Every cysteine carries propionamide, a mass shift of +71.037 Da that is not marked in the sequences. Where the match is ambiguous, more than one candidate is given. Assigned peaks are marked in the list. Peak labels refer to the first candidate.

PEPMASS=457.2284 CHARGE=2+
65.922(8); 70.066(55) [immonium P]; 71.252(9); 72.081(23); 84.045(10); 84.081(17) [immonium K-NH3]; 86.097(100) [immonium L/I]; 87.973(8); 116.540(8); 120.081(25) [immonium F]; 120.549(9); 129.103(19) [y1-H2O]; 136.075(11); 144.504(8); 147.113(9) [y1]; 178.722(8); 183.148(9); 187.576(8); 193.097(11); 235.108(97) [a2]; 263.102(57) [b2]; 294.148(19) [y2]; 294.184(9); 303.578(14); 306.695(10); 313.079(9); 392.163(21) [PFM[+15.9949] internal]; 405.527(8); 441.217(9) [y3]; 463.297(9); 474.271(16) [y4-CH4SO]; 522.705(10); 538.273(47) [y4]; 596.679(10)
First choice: DFLPFM[+15.9949]K, 99%
Calculated mass: 912.4415 Da
Mass error: +0.8 ppm
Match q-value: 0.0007
Species: Bos taurus
Residues whose order the peaks leave open: D1-F2

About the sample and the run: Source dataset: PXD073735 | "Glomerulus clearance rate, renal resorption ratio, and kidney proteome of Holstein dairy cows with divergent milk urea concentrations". The sample was sourced from Bos taurus. Recorded for this sample: strain: German Holstein; material: kidney cortex and medulla; medium: total mixed ration, 15% crude protein. Protease: trypsin. Spectra from Q Exactive HF.